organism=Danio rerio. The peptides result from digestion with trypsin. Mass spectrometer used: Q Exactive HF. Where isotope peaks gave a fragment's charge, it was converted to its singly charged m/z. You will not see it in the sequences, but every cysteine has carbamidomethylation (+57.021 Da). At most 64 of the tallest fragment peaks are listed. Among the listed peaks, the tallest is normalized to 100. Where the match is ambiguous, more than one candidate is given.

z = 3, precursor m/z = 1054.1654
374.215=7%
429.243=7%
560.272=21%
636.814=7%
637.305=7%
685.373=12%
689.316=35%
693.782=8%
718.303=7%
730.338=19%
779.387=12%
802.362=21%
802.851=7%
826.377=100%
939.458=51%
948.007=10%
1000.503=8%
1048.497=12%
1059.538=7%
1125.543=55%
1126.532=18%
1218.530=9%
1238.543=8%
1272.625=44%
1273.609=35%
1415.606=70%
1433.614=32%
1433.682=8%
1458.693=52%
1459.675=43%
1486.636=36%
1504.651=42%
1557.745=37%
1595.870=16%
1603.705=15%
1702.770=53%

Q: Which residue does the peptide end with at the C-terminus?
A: Arginine, i.e. R.

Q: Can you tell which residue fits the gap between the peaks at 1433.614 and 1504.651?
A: The separation is 71.037, consistent with alanine (A) at residue mass 71.037.

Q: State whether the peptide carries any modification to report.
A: None to report.

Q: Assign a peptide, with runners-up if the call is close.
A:
* RIVGCVCEEDNTAVVWFWLHEGEAQR - 99%

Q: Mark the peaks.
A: 826.377: y7 | 1415.606: b12-18 | 1125.543: y9 | 1702.770: b15 | 1458.693: y11 | 939.458: y8 | 1272.625: y10 | 1504.651: b13 | 1557.745: y12 | 1486.636: b13-18 | 689.316: y6 | 1433.614: b12 | 560.272: y5 | 802.362: b14^2+ | 1603.705: b14 | 685.373: b6 | 779.387: y12^2+ | 1048.497: precursor-17^3+ | 1218.530: b10 | 1238.543: y20^2+ | 636.814: y10^2+ | 374.215: y3

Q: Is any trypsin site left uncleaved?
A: Number missed: 1, directly after R1.